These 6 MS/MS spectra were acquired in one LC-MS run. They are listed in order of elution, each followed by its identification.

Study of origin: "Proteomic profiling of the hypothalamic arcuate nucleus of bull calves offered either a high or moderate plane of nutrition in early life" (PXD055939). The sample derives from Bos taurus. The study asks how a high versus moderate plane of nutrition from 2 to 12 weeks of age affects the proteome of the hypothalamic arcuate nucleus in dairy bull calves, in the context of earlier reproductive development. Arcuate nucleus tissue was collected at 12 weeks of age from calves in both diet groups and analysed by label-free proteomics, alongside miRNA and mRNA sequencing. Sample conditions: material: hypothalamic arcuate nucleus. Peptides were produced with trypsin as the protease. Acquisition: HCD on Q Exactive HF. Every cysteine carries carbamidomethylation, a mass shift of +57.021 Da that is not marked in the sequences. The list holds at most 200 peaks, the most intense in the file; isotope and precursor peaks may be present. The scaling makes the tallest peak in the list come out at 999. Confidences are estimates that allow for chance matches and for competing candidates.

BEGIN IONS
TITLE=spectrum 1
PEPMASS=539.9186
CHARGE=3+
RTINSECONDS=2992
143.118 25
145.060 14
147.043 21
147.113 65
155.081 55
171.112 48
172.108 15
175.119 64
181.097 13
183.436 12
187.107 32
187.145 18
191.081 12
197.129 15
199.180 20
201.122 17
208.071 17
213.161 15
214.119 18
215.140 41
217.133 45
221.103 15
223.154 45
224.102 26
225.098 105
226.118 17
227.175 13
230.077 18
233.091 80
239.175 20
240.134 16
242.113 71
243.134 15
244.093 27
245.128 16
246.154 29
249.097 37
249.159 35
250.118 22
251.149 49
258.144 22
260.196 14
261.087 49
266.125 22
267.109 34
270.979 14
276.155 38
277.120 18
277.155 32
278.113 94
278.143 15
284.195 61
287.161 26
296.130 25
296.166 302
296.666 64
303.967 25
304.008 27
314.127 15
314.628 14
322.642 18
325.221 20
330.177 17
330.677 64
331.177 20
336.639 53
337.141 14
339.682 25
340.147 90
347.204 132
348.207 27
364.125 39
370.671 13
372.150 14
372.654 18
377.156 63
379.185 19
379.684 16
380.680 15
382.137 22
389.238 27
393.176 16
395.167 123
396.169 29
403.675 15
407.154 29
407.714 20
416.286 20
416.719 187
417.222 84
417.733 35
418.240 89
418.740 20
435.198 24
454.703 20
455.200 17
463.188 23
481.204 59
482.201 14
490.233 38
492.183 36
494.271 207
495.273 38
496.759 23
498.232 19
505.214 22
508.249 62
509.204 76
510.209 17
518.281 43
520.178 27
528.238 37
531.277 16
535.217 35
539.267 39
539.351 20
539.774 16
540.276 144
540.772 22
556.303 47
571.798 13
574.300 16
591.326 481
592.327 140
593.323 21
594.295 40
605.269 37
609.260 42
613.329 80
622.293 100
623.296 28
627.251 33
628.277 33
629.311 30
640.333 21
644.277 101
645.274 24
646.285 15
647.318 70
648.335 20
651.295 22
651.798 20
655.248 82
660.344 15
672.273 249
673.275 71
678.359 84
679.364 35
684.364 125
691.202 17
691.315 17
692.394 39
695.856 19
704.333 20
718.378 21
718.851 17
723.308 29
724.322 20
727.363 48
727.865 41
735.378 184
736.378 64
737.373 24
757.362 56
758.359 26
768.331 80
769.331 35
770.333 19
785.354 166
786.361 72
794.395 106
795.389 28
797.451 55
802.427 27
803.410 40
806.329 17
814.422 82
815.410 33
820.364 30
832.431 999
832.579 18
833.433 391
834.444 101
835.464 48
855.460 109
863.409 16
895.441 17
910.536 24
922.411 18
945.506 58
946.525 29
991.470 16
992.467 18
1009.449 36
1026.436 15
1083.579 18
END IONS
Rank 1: EHDVQNTFEEIEK
ID confidence: 90%
Not ruled out: nothing close
PTMs: none
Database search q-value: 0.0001
Residues whose order the peaks leave open: E1-H2
Peak labels: 147.113 is y1 +K | 276.155 is y2 +E | 389.238 is y3 +I | 518.281 is y4 +E | 647.318 is y5 +E | 794.395 is y6 +F | 895.441 is y7 +T | 267.109 is b2 +EH | 382.137 is b3 +D | 481.204 is b4 +V | 609.260 is b5 +Q | 723.308 is b6 +N | 258.144 is y2-H2O | 629.311 is y5-H2O | 991.470 is y8-H2O | 992.467 is y8-NH3 | 249.097 is b2-H2O | 364.125 is b3-H2O | 463.188 is b4-H2O | 296.130 is b5-H2O²⁺ | 806.329 is b7-H2O | 403.675 is b7-H2O²⁺
Likely also present: YNEQHIPGSPFTAR (3+, m/z 539.60): 175.119 is y1 | 246.154 is y2 | 278.113 is b2 | 347.204 is y3 | 407.154 is b3 | 494.271 is y4 | 535.217 is b4 | 591.326 is y5 | 672.273 is b5 | 678.359 is y6 | 735.378 is y7 | 785.354 is b6 | 832.431 is y8

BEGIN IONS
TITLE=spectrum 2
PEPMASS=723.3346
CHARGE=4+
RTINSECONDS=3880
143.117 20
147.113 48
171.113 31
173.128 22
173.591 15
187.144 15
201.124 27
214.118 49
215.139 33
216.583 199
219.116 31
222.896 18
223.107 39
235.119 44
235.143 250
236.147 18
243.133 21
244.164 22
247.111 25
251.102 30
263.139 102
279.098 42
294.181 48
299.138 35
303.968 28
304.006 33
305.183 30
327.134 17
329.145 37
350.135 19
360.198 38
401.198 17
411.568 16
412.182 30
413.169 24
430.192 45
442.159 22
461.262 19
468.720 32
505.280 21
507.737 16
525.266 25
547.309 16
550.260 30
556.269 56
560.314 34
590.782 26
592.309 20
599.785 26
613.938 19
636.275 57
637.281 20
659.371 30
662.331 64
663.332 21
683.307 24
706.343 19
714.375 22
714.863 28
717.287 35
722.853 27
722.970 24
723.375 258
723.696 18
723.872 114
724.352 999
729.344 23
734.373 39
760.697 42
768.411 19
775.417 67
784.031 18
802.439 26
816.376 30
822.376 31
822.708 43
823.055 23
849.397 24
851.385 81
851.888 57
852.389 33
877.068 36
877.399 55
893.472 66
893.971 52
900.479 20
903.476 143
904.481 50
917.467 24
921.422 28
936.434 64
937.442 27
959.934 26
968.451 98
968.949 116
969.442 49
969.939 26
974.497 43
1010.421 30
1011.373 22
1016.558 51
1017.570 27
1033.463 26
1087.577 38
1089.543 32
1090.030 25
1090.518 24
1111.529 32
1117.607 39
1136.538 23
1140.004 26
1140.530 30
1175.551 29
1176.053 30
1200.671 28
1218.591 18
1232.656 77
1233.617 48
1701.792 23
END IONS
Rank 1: VYYDATLEPHPFGETAYSDGTDASRK
ID confidence: 90%
Not ruled out: nothing close
PTMs: none
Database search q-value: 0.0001
Residues whose order the peaks leave open: V1-Y2, A5-E8, P9-H10, P11-A16, G20-R25
Peak labels: 147.113 is y1 +K | 734.373 is y7 | 849.397 is y8 +D | 936.434 is y9 +S | 468.720 is y9²⁺ | 550.260 is y10²⁺ +Y | 1701.792 is y16 | 851.385 is y16²⁺ | 968.451 is y18²⁺ +PH | 1175.551 is y22²⁺ | 784.031 is y22³⁺ | 822.376 is y23³⁺ +D | 263.139 is b2 +VY | 959.934 is y18-NH3²⁺ | 235.143 is a2 | 350.135 is internal YDA | 442.159 is internal YYD | 236.147 is a2 isotope | 822.708 is y23³⁺ isotope | 851.888 is y16²⁺ isotope | 852.389 is y16²⁺ 2nd isotope | 937.442 is y9 isotope | 968.949 is y18²⁺ isotope | 1176.053 is y22²⁺ isotope
Likely also present: VNDTIQIDLETGK (2+, m/z 723.38): 214.118 is b2 | 305.183 is y3 | 329.145 is b3 | 430.192 is b4 | 547.309 is y5 | 662.331 is y6 | 775.417 is y7 | 903.476 is y8 | 1016.558 is y9 | 1117.607 is y10

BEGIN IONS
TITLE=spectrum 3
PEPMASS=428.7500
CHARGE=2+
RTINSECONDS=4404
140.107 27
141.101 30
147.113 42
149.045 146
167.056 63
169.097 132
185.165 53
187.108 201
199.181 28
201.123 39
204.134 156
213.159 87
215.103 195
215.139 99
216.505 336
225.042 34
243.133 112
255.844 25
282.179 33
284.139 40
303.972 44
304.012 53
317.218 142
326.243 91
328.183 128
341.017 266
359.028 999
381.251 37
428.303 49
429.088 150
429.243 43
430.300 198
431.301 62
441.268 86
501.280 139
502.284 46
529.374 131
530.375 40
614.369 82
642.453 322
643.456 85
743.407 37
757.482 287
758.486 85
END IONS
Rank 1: LEIPWAK
ID confidence: 90%
Not ruled out: nothing close
PTMs: none
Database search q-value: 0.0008
Residues whose order the peaks leave open: P4-A6
Peak labels: 147.113 is y1 +K | 501.280 is y4 +PWA | 614.369 is y5 +I | 743.407 is y6 +E | 243.133 is b2 +LE | 201.123 is y2-NH3 | 215.139 is a2 | 502.284 is y4 isotope

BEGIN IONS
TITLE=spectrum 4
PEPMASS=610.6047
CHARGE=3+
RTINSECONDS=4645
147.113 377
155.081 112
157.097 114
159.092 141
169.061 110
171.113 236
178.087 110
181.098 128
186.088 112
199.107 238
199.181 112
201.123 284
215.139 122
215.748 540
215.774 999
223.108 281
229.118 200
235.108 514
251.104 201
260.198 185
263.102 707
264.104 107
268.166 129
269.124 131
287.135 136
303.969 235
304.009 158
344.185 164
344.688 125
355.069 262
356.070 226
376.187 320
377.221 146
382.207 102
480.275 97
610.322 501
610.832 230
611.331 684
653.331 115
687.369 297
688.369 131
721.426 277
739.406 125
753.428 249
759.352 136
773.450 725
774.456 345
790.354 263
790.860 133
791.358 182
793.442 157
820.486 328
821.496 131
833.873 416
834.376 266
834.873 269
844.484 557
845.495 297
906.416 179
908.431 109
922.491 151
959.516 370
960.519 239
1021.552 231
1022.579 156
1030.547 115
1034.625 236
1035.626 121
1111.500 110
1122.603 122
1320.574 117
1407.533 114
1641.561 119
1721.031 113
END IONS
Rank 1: YSCCYHPDWTSLIK
ID confidence: 90%
Not ruled out: nothing close
PTMs: only the fixed ones
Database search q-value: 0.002
Residues whose order the peaks leave open: C3-H6, P7-L12
Peak labels: 147.113 is y1 +K | 260.198 is y2 +I | 959.516 is y8 | 790.354 is y12²⁺ | 833.873 is y13²⁺ +S | 251.104 is b2 +YS | 223.108 is a2 | 159.092 is W immonium | 790.860 is y12²⁺ isotope | 791.358 is y12²⁺ 2nd isotope | 834.376 is y13²⁺ isotope | 834.873 is y13²⁺ 2nd isotope | 960.519 is y8 isotope

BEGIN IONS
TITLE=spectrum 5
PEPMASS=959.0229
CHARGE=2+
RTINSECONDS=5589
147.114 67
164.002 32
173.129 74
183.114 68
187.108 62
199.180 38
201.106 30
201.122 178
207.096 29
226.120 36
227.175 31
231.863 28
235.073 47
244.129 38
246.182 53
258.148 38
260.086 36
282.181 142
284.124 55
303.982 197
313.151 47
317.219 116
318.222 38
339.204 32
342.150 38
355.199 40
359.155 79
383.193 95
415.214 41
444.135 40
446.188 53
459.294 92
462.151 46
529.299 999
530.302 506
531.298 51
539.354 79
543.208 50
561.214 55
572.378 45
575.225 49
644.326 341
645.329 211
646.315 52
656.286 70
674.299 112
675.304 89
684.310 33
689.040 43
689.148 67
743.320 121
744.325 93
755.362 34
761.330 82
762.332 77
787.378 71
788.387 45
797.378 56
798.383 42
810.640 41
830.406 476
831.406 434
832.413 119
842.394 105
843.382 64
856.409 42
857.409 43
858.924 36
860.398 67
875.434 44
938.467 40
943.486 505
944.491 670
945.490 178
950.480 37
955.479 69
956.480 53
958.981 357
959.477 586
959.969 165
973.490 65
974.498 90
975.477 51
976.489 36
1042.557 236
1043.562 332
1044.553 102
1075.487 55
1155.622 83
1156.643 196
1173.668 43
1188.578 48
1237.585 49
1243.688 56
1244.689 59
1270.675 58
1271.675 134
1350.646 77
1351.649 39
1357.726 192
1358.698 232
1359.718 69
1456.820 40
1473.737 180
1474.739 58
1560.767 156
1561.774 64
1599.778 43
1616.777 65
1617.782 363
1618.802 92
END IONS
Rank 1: ILSM[+15.9949]VNADDVSAIILAQK
ID confidence: 90%
Not ruled out: nothing close
PTMs: oxidation on M4
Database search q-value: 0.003
Residues whose order the peaks leave open: S3-M4, A7-I13, L15-Q17
Peak labels: 147.114 is y1 +K | 459.294 is y4 +LAQ | 572.378 is y5 +I | 1243.688 is y12 | 1357.726 is y13 +N | 1456.820 is y14 +V | 227.175 is b2 +IL | 258.148 is y2-NH3 | 1155.622 is y11-NH3 | 842.394 is b8-H2O | 843.382 is b8-NH3 | 199.180 is a2 | 1244.689 is y12 isotope
Likely also present: ISVGSDSDLVIWDPDAVK (2+, m/z 958.49): 201.122 is b2 | 246.182 is y2 | 317.219 is y3 | 529.299 is y5 | 644.326 is y6 | 761.330 is b8 | 830.406 is y7 | 943.486 is y8 | 973.490 is b10 | 1042.557 is y9 | 1270.675 is y11 | 1616.777 is y15

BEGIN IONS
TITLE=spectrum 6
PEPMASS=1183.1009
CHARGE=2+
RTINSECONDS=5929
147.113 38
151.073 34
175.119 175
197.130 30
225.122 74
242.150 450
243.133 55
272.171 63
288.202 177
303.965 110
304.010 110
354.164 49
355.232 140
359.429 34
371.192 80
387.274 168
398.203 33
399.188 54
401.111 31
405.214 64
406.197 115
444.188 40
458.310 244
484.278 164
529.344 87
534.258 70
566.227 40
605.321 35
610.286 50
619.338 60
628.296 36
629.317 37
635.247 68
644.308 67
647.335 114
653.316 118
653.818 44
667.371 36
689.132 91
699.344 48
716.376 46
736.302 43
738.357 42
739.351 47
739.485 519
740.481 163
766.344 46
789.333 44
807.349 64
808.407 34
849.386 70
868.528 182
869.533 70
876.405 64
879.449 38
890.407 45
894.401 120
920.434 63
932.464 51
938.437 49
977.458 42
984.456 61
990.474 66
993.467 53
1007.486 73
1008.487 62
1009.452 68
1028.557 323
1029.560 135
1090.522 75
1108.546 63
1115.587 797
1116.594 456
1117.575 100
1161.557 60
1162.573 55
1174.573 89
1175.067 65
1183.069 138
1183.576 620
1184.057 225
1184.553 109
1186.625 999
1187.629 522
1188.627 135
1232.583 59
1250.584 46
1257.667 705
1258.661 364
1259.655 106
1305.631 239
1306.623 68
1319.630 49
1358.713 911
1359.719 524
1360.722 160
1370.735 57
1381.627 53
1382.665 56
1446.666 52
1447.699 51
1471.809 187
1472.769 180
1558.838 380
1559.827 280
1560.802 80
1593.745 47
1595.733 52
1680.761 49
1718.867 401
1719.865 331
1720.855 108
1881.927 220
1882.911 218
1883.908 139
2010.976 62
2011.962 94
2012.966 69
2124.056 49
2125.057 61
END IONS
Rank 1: LQLEYCSLTAASCEPLAAVLR
ID confidence: 99%
Not ruled out: nothing close
PTMs: only the fixed ones
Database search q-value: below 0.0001
Residues whose order the peaks leave open: L1-Q2, P15-L16
Peak labels: 175.119 is y1 +R | 288.202 is y2 +L | 387.274 is y3 +V | 458.310 is y4 +A | 529.344 is y5 +A | 739.485 is y7 +PL | 868.528 is y8 +E | 1028.557 is y9 +C | 1115.587 is y10 +S | 1186.625 is y11 +A | 1257.667 is y12 +A | 1358.713 is y13 +T | 1471.809 is y14 +L | 1558.838 is y15 +S | 1718.867 is y16 +C | 1881.927 is y17 +Y | 2010.976 is y18 +E | 2124.056 is y19 +L | 242.150 is b2 +LQ | 355.232 is b3 +L | 484.278 is b4 +E | 647.335 is b5 +Y | 894.401 is b7 +CS | 1007.486 is b8 +L | 1108.546 is b9 +T | 932.464 is y17-H2O²⁺ | 1117.575 is y20-H2O²⁺ | 225.122 is b2-NH3 | 629.317 is b5-H2O | 876.405 is b7-H2O | 990.474 is b8-NH3 | 1090.522 is b9-H2O | 1161.557 is b10-H2O | 1232.583 is b11-H2O | 1319.630 is b12-H2O | 1174.573 is precursor-NH3²⁺ | 243.133 is internal LE | 371.192 is internal QLE | 406.197 is internal LEY | 534.258 is internal QLEY | 566.227 is internal LEYC | 869.533 is y8 isotope | 1008.487 is b8 isotope | 1029.560 is y9 isotope | 1116.594 is y10 isotope | 1175.067 is precursor-NH3²⁺ isotope | 1187.629 is y11 isotope | 1188.627 is y11 2nd isotope | 1258.661 is y12 isotope | 1259.655 is y12 2nd isotope | 1359.719 is y13 isotope | 1360.722 is y13 2nd isotope | 1719.865 is y16 isotope | 1720.855 is y16 2nd isotope | 2011.962 is y18 isotope | 2012.966 is y18 2nd isotope | 2125.057 is y19 isotope